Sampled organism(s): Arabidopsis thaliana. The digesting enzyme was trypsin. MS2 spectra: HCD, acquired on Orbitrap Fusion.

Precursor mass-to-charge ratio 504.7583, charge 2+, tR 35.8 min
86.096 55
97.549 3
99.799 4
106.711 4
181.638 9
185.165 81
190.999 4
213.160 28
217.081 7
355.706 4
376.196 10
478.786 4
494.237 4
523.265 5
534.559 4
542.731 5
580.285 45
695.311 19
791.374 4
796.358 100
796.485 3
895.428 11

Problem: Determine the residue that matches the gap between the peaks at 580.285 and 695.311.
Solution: Delta = 115.026; match: aspartate (D) (residue mass 115.027).

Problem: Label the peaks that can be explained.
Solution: 796.36 -> y8, 185.17 -> a2, 86.10 -> immonium L/I, 580.29 -> y6, 213.16 -> b2, 695.31 -> y7, 895.43 -> y9, 376.20 -> y4, 217.08 -> int(TD), 523.27 -> y5

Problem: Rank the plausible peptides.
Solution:
1) IVTDGFSGGR [very high, 99%]

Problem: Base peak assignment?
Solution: m/z 796.358: y8, the last 8 residues (TDGFSGGR), charge 1+.

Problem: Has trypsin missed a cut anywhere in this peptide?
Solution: None.

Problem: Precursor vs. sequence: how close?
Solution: Error -1.5 ppm vs. calculated m/z 504.7591.